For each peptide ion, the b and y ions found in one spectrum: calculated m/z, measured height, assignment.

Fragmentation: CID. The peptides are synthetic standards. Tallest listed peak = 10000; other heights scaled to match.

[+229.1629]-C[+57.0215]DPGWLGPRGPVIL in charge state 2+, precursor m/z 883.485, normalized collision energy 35
390.201	800 "b(1)"
505.228	7798 "b(2)"
634.824	500 "b(9)²⁺"
659.302	100 "b(4)"
663.335	200 "b(10)²⁺"
751.482	200 "y(7)"
761.395	700 "b(12)²⁺"
808.504	800 "y(8)"
817.937	1700 "b(13)²⁺"
845.381	600 "b(5)"
921.588	500 "y(9)"
958.465	700 "b(6)"
1015.487	400 "b(7)"
1107.667	100 "y(10)"
1164.689	100 "y(11)"
1261.742	10000 "y(12)"
1376.769	200 "y(13)"

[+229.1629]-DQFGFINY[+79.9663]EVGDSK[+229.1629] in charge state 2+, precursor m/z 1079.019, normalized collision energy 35
345.197	2000 "b(1)"
376.276	2700 "y(1)"
463.308	10000 "y(2)"
473.256	2300 "b(2)"
578.335	800 "y(3)"
620.324	2400 "b(3)"
635.356	2400 "y(4)"
667.316	100 "y(9)²⁺"
677.346	1700 "b(4)"
734.425	2400 "y(5)"
740.850	200 "y(10)²⁺"
769.360	300 "y(11)²⁺"
824.414	3701 "b(5)"
842.895	200 "y(12)²⁺"
863.467	1100 "y(6)"
906.924	500 "y(13)²⁺"
937.498	3999 "b(6)"
1051.541	4600 "b(7)"
1106.497	1000 "y(7)"
1220.540	2900 "y(8)"
1294.571	1100 "b(8)"
1333.624	1600 "y(9)"
1423.613	1700 "b(9)"
1480.692	1100 "y(10)"
1522.682	2300 "b(10)"
1537.714	2100 "y(11)"
1579.703	500 "b(11)"
1684.782	1300 "y(12)"
1694.730	6699 "b(12)"
1781.762	600 "b(13)"
1812.841	300 "y(13)"

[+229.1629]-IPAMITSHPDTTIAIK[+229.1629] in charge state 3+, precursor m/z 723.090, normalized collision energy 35
343.254	2500 "b(1)"
376.276	3101 "y(1)"
489.360	3501 "y(2)"
495.805	200 "y(7)²⁺"
511.344	700 "b(3)"
540.807	2900 "b(8)²⁺"
544.332	1000 "y(8)²⁺"
560.397	6401 "y(3)"
589.334	100 "b(9)²⁺"
612.861	1000 "y(9)²⁺"
642.385	2100 "b(4)"
646.847	3401 "b(10)²⁺"
656.377	400 "y(10)²⁺"
673.481	2800 "y(4)"
697.371	1200 "b(11)²⁺"
706.901	500 "y(11)²⁺"
747.895	1000 "b(12)²⁺"
755.469	1400 "b(5)"
763.443	300 "y(12)²⁺"
774.529	2200 "y(5)"
804.437	2000 "b(13)²⁺"
828.963	100 "y(13)²⁺"
839.955	3701 "b(14)²⁺"
856.516	1600 "b(6)"
875.576	2000 "y(6)"
896.497	1400 "b(15)²⁺"
913.008	6499 "y(15)²⁺"
943.548	3999 "b(7)"
990.603	900 "y(7)"
1080.607	2400 "b(8)"
1087.656	10000 "y(8)"
1224.715	200 "y(9)"
1292.687	100 "b(10)"
1412.795	200 "y(11)"

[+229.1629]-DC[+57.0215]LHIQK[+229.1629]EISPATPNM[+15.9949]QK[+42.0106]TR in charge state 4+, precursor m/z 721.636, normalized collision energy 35
276.167	400 "y(2)"
345.197	400 "b(1)"
361.187	200 "y(5)²⁺"
378.189	1200 "b(4)²⁺"
401.205	200 "y(10)³⁺"
418.208	300 "y(6)²⁺"
430.215	200 "y(11)³⁺"
434.731	2300 "b(5)²⁺"
446.272	700 "y(3)"
451.929	900 "b(7)³⁺"
466.735	7500 "y(7)²⁺"
467.910	500 "y(12)³⁺"
494.943	2200 "b(8)³⁺"
498.760	500 "b(6)²⁺"
505.228	800 "b(2)"
510.924	200 "y(13)³⁺"
517.258	1500 "y(8)²⁺"
532.638	4600 "b(9)³⁺"
552.777	600 "y(9)²⁺"
561.648	7402 "b(10)³⁺"
574.331	1300 "y(4)"
593.999	1100 "b(11)³⁺"
601.303	1300 "y(10)²⁺"
618.312	4800 "b(3)"
630.010	800 "y(14)³⁺"
644.819	400 "y(11)²⁺"
651.361	7700 "b(13)³⁺"
672.696	900 "y(15)³⁺"
677.389	2000 "b(7)²⁺"
683.712	1300 "b(14)³⁺"
701.361	10000 "y(12)²⁺"
710.391	1200 "y(16)³⁺"
741.911	1400 "b(8)²⁺"
755.371	1300 "b(4)"
756.077	800 "y(17)³⁺"
765.883	600 "y(13)²⁺"
770.738	900 "b(16)³⁺"
793.772	500 "y(18)³⁺"
798.453	2700 "b(9)²⁺"
813.424	500 "b(17)³⁺"
835.409	1200 "y(6)"
841.969	5400 "b(10)²⁺"
847.116	800 "y(19)³⁺"
868.455	1600 "b(5)"
870.126	900 "b(18)³⁺"
890.495	500 "b(11)²⁺"
903.808	1801 "b(19)³⁺"
926.014	3201 "b(12)²⁺"
932.462	4900 "y(7)"
944.512	800 "y(14)²⁺"
976.537	7598 "b(13)²⁺"
996.513	400 "b(6)"
1008.541	1300 "y(15)²⁺"
1025.064	200 "b(14)²⁺"
1033.510	900 "y(8)"
1065.083	200 "y(16)²⁺"
1082.085	300 "b(15)²⁺"
1104.547	200 "y(9)"
1155.603	100 "b(16)²⁺"
1201.599	700 "y(10)"
1219.632	100 "b(17)²⁺"
1270.170	100 "y(19)²⁺"
1288.631	600 "y(11)"

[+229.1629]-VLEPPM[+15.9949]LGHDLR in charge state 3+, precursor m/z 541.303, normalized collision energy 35
175.119	323 "y(1)"
270.648	968 "y(4)²⁺"
288.203	8066 "y(2)"
299.159	484 "y(5)²⁺"
329.239	484 "b(1)"
355.701	645 "y(6)²⁺"
403.230	484 "y(3)"
429.219	161 "y(7)²⁺"
442.323	1129 "b(2)"
477.745	806 "y(8)²⁺"
526.271	3708 "y(9)²⁺"
571.365	9517 "b(3)"
590.793	323 "y(10)²⁺"
597.310	2903 "y(5)"
610.339	645 "b(9)²⁺"
667.852	8711 "b(10)²⁺"
668.418	10000 "b(4)"
710.394	2097 "y(6)"
724.394	645 "b(11)²⁺"
765.471	484 "b(5)"
857.430	484 "y(7)"
912.506	645 "b(6)"
954.483	484 "y(8)"
1025.590	323 "b(7)"
1082.612	161 "b(8)"

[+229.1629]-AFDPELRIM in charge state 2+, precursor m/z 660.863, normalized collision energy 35
301.207	200 "b(1)"
448.276	200 "b(2)"
529.795	1200 "b(7)²⁺"
532.328	2800 "y(4)"
563.303	10000 "b(3)"
586.337	400 "b(8)²⁺"
758.423	9102 "y(6)"
789.398	1899 "b(5)"
902.482	100 "b(6)"
1020.518	200 "y(8)"

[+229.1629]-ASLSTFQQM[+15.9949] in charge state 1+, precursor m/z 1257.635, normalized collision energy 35
388.239	400 "b(2)"
501.323	1200 "b(3)"
588.355	1300 "b(4)"
670.286	100 "y(5)"
689.403	2000 "b(5)"
757.319	200 "y(6)"
836.472	3601 "b(6)"
870.403	100 "y(7)"
957.435	500 "y(8)"
964.530	6699 "b(7)"
1092.589	10000 "b(8)"

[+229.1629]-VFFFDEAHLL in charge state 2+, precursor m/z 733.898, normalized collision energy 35
382.245	300 "y(3)"
453.282	200 "y(4)"
476.307	100 "b(2)"
582.325	300 "y(5)"
611.808	10000 "b(8)²⁺"
623.375	200 "b(3)"
668.350	5000 "b(9)²⁺"
770.444	300 "b(4)"
885.471	1700 "b(5)"
1014.513	1300 "b(6)"
1085.551	5000 "b(7)"
1138.557	200 "y(9)"
1222.609	200 "b(8)"

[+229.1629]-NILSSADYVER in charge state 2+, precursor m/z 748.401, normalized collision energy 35
304.162	200 "y(2)"
344.213	2000 "b(1)"
403.230	100 "y(3)"
457.297	2000 "b(2)"
566.293	10000 "y(4)"
570.381	2200 "b(3)"
657.413	1100 "b(4)"
681.320	300 "y(5)"
815.482	400 "b(6)"
839.389	700 "y(7)"
926.421	2000 "y(8)"
930.509	8301 "b(7)"
1039.505	2200 "y(9)"
1093.573	800 "b(8)"
1152.589	1100 "y(10)"
1192.641	700 "b(9)"
1321.684	1500 "b(10)"

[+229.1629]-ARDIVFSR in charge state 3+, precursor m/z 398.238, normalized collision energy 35
131.579	200 "y(2)²⁺"
175.119	1100 "y(1)"
205.113	100 "y(3)²⁺"
229.158	1801 "b(2)²⁺"
254.648	100 "y(4)²⁺"
262.151	900 "y(2)"
286.671	10000 "b(3)²⁺"
301.207	400 "b(1)"
343.213	900 "b(4)²⁺"
409.219	3701 "y(3)"
446.754	200 "y(7)²⁺"
466.282	2500 "b(6)²⁺"
508.288	2400 "y(4)"
509.798	3601 "b(7)²⁺"
572.335	200 "b(3)"
621.372	3701 "y(5)"
736.399	400 "y(6)"
784.488	200 "b(5)"

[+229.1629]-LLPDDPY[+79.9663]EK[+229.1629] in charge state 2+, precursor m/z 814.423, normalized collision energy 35
343.254	1600 "b(1)"
376.276	600 "y(1)"
423.204	100 "y(4)²⁺"
456.338	2900 "b(2)"
505.318	100 "y(2)"
586.757	200 "y(7)²⁺"
643.299	200 "y(8)²⁺"
668.418	2700 "b(4)"
748.348	200 "y(3)"
783.445	8901 "b(5)"
845.401	10000 "y(4)"
960.428	1899 "y(5)"
1075.455	300 "y(6)"
1172.507	3201 "y(7)"
1252.570	300 "b(8)"
1285.591	500 "y(8)"

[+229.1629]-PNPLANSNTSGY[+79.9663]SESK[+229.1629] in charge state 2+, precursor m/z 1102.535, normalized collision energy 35
376.276	3501 "y(1)"
441.266	9199 "b(2)"
463.308	6299 "y(2)"
538.319	1801 "b(3)"
592.350	1100 "y(3)"
651.403	8501 "b(4)"
679.382	2900 "y(4)"
684.798	200 "y(10)²⁺"
722.440	10000 "b(5)"
777.338	200 "y(12)²⁺"
833.880	200 "y(13)²⁺"
836.483	8301 "b(6)"
882.406	900 "y(14)²⁺"
922.412	1200 "y(5)"
923.515	3401 "b(7)"
939.428	1000 "y(15)²⁺"
979.434	4399 "y(6)"
1037.558	7300 "b(8)"
1066.466	7002 "y(7)"
1138.605	3201 "b(9)"
1167.513	3899 "y(8)"
1225.637	2400 "b(10)"
1281.556	3201 "y(9)"
1282.659	1400 "b(11)"
1368.588	6499 "y(10)"
1482.631	6001 "y(11)"
1525.689	1801 "b(12)"
1553.668	4800 "y(12)"
1612.721	300 "b(13)"
1666.752	1200 "y(13)"
1741.763	2700 "b(14)"
1763.805	5801 "y(14)"
1828.795	900 "b(15)"
1877.848	700 "y(15)"